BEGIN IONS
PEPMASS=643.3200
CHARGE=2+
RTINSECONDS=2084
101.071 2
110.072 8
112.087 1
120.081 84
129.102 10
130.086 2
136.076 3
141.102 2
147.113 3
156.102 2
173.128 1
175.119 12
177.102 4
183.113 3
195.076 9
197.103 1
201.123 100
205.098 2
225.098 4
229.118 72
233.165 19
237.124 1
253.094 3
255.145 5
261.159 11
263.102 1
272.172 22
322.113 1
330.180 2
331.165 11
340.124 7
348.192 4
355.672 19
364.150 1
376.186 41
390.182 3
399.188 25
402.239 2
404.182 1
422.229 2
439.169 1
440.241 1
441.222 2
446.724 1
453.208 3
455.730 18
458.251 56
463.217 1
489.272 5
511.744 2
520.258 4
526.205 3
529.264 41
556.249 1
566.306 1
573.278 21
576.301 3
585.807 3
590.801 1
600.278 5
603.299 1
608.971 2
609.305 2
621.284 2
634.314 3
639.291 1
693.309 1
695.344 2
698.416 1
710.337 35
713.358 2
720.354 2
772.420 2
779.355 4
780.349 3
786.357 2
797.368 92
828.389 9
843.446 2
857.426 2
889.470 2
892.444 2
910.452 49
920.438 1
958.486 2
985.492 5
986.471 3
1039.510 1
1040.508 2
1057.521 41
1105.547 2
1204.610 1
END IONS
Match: DIFLSHDWPR
How sure: high, 99%
Formula: C60H84N16O16
Precursor mass error: +0.3 ppm
Bond coverage: 9 of 9
Source protein: Lariat debranching enzyme (DBR1, Q9UK59)
Species: Homo sapiens
Observed mass: 1284.625 Da
Labelled peaks: imm H at 110.072, imm R-NH3 at 112.087, imm F at 120.081, y_1 at 175.119, SH-CO internal at 197.103, a_2 at 201.123, SH internal at 225.098, b_2 at 229.118, IF-CO internal at 233.165, HD internal at 253.094, y_2-NH3 at 255.145, IF internal at 261.159, y_2 at 272.172, SHD-H2O internal at 322.113, SHD internal at 340.124, a_3 at 348.192, y_5++ at 355.672, b_3 at 376.186, y_6-H2O++ at 390.182, y_6++ at 399.188, y_3-H2O at 440.241, y_3-NH3 at 441.222, y_7-H2O++ at 446.724, LSHD internal at 453.208, y_7++ at 455.730, y_3 at 458.251, b_4 at 489.272, y_8-H2O++ at 520.258, SHDW internal at 526.205, y_8++ at 529.264, y_4-NH3 at 556.249, y_4 at 573.278, b_5 at 576.301, y_9++ at 585.807, precursor-H2O++ at 634.314, y_5-NH3 at 693.309, b_6-H2O at 695.344, y_5 at 710.337, b_6 at 713.358, y_6-H2O at 779.355, y_6-NH3 at 780.349, y_6 at 797.368, b_7 at 828.389, y_7-H2O at 892.444, y_7 at 910.452, y_8-H2O at 1039.510, y_8 at 1057.521

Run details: In terms of species, the sample is from Homo sapiens. Experimental condition: run type: fraction series; strain: Hep3B; material: cells; health: hepatocellular carcinoma; method: Q Exactive, data-dependent LC-MS/MS; fraction: fraction 8. Frag. method: HCD.